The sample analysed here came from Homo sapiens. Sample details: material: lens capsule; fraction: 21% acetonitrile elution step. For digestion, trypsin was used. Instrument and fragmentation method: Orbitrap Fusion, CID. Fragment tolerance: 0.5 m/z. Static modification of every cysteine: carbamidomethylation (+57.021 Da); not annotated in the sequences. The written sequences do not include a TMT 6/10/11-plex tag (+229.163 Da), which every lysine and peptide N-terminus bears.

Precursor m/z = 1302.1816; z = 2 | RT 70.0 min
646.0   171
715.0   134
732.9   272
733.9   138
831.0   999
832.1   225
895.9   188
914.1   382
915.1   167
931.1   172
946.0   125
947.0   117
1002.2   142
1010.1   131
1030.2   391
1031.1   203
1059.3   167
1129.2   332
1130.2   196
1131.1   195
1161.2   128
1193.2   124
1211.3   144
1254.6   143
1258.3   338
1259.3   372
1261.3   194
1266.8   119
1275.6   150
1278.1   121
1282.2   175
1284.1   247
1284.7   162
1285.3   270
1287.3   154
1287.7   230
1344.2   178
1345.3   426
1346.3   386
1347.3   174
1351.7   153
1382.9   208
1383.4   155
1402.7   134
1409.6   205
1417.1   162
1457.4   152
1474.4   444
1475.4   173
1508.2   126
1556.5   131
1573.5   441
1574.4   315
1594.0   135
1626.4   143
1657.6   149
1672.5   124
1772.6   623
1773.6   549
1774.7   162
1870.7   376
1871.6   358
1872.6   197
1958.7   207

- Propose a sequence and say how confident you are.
  IESSSPTVVEGQTLDLNCVVAR (confident, 99%)

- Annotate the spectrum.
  {"y7": 831.0, "y8": 946.0, "y9": 1059.3, "y12": 1345.3, "y13": 1474.4, "y14": 1573.5, "y15": 1672.5, "y16": 1773.6, "y17": 1870.7, "b4": 646.0, "b5": 732.9, "b7": 931.1, "b8": 1030.2, "b9": 1129.2, "b10": 1258.3, "b14": 1657.6, "b15": 1772.6, "y13-NH3": 1457.4, "y14-NH3": 1556.5, "b5-H2O": 715.0, "a8": 1002.2, "b5 isotope": 733.9, "y7 isotope": 832.1, "b8 isotope": 1031.1, "b9 isotope": 1130.2, "y12 isotope": 1346.3, "y13 isotope": 1475.4, "y14 isotope": 1574.4, "y16 isotope": 1774.7, "y17 isotope": 1871.6}

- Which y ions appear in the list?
  y7, y8, y9, y12, y13, y14, y15, y16 and y17.

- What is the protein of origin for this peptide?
  Basement membrane-specific heparan sulfate proteoglycan core protein (HSPG2, P98160), residues 2634 to 2655.